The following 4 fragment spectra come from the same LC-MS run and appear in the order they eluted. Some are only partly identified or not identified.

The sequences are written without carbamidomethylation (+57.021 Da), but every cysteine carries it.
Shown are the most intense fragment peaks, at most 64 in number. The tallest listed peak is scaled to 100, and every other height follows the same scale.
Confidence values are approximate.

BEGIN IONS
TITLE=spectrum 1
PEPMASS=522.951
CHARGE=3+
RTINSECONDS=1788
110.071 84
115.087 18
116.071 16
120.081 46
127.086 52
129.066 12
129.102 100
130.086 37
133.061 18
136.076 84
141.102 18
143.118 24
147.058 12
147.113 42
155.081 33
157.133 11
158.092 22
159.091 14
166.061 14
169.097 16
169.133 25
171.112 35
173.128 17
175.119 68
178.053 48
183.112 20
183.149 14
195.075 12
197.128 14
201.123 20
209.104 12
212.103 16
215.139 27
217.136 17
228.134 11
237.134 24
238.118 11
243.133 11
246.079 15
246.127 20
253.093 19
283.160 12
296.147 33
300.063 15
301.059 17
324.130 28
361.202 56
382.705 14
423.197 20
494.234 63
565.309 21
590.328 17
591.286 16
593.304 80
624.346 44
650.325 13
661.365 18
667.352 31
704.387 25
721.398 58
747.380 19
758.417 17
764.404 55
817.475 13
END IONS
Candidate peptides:
1. AVAHDVPIPGYK(carb)TR | 40%
2. something unlisted | 60%
Peak labels: 110.071 (imm H); 136.076 (imm Y); 143.118 (a2); 158.092 (y1-17); 171.112 (b2); 175.119 (y1); 324.130 (internal-AHD); 382.705 (y6(2+)); 423.197 (internal-VAHD); 494.234 (b5); 565.309 (a6); 593.304 (b6); 650.325 (y5-17); 667.352 (y5); 747.380 (y6-17); 764.404 (y6)

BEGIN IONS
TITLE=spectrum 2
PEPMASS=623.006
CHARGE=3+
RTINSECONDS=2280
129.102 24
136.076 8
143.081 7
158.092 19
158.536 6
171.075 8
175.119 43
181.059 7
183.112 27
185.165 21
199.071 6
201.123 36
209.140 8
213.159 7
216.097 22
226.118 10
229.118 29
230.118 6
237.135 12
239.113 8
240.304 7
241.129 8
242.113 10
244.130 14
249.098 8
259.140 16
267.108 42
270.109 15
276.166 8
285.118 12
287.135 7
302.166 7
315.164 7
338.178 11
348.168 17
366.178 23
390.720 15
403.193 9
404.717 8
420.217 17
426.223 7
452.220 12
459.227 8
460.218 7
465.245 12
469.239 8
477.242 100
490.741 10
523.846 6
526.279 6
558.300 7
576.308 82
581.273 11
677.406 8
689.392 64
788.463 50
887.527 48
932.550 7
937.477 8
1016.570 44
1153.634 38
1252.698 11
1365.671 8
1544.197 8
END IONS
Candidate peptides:
1. IDK(carb)SQVHEVVLVGGSTR | 90%
Peak labels: 158.092 (y1-17); 175.119 (y1); 185.165 (internal-VL-28); 201.123 (a2); 209.140 (internal-VH-28); 213.159 (internal-VL); 216.097 (internal-SQ); 229.118 (b2); 230.118 (y5-18(2+)); 237.135 (internal-VH); 239.113 (internal-HE-28); 244.130 (b4(2+)); 249.098 (internal-HE-18); 259.140 (y2-17); 267.108 (internal-HE); 276.166 (y2); 287.135 (internal-DK(carb)); 315.164 (internal-SQV); 348.168 (internal-VHE-18); 366.178 (internal-VHE); 403.193 (y4-17); 420.217 (y4); 426.223 (b7(2+)); 459.227 (y5-18); 460.218 (y5-17); 465.245 (internal-VHEV); 469.239 (b4-18); 477.242 (y5); 490.741 (b8(2+)); 558.300 (y6-18); 576.308 (y6); 689.392 (y7); 788.463 (y8); 887.527 (y9); 1016.570 (y10); 1153.634 (y11); 1252.698 (y12)

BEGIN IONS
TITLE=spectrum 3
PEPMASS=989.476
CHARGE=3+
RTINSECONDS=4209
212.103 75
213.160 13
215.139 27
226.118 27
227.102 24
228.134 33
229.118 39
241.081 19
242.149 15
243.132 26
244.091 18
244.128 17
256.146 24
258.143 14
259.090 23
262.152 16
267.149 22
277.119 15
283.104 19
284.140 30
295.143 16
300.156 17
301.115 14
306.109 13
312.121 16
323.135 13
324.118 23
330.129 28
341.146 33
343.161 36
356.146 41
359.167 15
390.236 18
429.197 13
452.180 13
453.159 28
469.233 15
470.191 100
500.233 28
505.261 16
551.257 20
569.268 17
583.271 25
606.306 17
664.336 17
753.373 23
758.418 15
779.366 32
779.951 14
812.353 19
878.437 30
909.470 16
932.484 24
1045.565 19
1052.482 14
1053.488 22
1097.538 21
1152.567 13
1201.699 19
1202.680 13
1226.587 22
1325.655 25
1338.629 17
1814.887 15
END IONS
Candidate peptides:
1. NPEEIPWGEVGADFVVESTGVFTDKDK isolated at M+1 | 99%
Peak labels: 212.103 (b2); 228.134 (internal-VGA); 244.091 (internal-GAD); 244.128 (y2-18); 258.143 (internal-TGV); 295.143 (y5-17(2+)); 323.135 (b3-18); 324.118 (b3-17); 341.146 (b3); 343.161 (internal-GEVG); 356.146 (internal-PEE); 390.236 (y3); 452.180 (b4-18); 453.159 (b4-17); 470.191 (b4); 505.261 (y4); 569.268 (internal-PWGEV); 583.271 (b5); 606.306 (y5); 753.373 (y6); 909.470 (y8); 1052.482 (b9); 1053.488 (b9+i); 1097.538 (y10); 1226.587 (y11); 1325.655 (y12); 1814.887 (y17)

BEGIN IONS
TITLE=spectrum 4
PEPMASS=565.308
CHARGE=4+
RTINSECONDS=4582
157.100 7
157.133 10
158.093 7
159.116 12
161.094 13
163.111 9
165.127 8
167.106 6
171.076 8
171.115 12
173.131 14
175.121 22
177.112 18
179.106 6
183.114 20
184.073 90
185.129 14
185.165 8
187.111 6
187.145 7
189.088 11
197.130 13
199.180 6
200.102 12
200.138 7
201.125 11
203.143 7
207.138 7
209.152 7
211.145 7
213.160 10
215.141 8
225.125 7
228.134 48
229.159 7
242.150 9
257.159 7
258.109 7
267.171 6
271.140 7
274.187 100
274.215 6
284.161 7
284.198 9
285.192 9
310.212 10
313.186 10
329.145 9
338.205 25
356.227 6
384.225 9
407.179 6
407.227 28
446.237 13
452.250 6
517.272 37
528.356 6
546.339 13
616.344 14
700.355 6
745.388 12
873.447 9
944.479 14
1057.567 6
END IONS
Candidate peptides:
1. STLTDSLVAAAGIIAQEVAGDVR isolated at M+1 | 90%
Peak labels: 158.093 (y1-17); 161.094 (a2); 171.076 (b2-18); 175.121 (y1); 189.088 (b2); 200.102 (internal-AAG); 228.134 (internal-VAG); 242.150 (internal-VAA); 257.159 (y2-17); 271.140 (internal-AAAG); 274.187 (y2); 284.161 (b3-18); 284.198 (internal-LVA); 313.186 (internal-IAQ); 329.145 (internal-AQE); 446.237 (y4); 517.272 (y5); 616.344 (y6); 700.355 (b7-18); 745.388 (y7); 873.447 (y8); 944.479 (y9); 1057.567 (y10)

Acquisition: Protease for the digest: trypsin. For these spectra the fragmentation method was HCD.